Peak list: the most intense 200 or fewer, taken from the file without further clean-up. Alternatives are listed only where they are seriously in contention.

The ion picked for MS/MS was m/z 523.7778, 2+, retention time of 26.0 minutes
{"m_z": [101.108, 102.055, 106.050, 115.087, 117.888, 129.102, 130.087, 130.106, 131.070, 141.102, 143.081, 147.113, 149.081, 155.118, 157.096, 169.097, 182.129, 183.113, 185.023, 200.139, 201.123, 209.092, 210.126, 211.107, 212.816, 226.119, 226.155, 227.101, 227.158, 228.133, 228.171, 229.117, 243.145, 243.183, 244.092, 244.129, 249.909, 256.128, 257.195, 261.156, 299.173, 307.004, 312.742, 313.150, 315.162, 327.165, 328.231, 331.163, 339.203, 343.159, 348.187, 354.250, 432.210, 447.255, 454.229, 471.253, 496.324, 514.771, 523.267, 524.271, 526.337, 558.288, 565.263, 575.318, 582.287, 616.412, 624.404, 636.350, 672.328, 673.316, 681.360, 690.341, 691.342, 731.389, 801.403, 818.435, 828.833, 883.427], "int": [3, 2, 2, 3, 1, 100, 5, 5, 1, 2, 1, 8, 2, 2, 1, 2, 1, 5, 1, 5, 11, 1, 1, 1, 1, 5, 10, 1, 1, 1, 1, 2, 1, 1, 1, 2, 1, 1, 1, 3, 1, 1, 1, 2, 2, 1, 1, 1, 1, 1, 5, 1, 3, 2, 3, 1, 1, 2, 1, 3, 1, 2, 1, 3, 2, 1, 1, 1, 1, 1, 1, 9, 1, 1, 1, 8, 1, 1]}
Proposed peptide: EVKDQVSNK (prob. 99%)
Mods: none; Monoisotopic mass: 1045.5404 Da; Precursor error: +0.6 ppm; Intensity explained: 70%; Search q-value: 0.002; Protein: Biotin--protein ligase (HLCS, P50747); Location: 28-36; Order taken from the database: E1-V2
Peak identities: y(1) at 147.113, y(2) at 261.156, y(3) at 348.187, y(4) at 447.255, y(5) at 575.318, y(6) at 690.341, y(7) at 818.435, b(2) at 229.117, y(1)-H2O at 129.102, y(1)-NH3 at 130.087, y(2)-H2O at 243.145, y(2)-NH3 at 244.129, y(3)-NH3 at 331.163, y(5)-NH3 at 558.288, y(6)-H2O at 672.328, y(6)-NH3 at 673.316, y(7)-NH3 at 801.403, b(2)-H2O at 211.107, b(3)-H2O at 339.203, b(4)-H2O at 454.229, b(5)-H2O at 582.287, b(6)-H2O at 681.360, a(1) at 102.055, a(2) at 201.123, p-H2O(2+) at 514.771, int(DQV) at 343.159, int(VKDQ) at 471.253, K immonium at 101.108, y(1)-H2O 13C at 130.106, y(6) 13C at 691.342

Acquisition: The sample was taken from Homo sapiens. Experimental condition: material: cultured cells incubated with human plasma; treatment: human plasma and biotin (TurboID proximity labeling); extract: streptavidin pull-down of biotinylated proteins. The proteins had been digested by trypsin. MS instrument: Q Exactive | fragmentation: HCD.